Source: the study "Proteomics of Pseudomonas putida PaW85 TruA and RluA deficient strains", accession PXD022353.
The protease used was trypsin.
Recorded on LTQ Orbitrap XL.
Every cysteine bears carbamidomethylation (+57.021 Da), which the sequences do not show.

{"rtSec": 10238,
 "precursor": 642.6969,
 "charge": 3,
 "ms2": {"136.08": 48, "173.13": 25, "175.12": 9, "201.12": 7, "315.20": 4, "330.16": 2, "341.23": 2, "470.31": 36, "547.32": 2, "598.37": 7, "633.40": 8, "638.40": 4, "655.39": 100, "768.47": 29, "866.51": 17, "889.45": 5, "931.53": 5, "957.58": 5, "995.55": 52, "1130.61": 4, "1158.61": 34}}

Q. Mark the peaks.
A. 175.12 y_1, 470.31 y_4, 598.37 y_5, 655.39 y_6, 768.47 y_7, 931.53 y_8, 341.23 b_3, 638.40 b_6, 866.51 b_8, 995.55 b_9, 1158.61 b_10, 1130.61 a_10, 173.13 internal LS-CO, 201.12 internal LS, 136.08 immonium Y

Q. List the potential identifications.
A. AIRPLSLDEYIGQPVVR - very high, 99%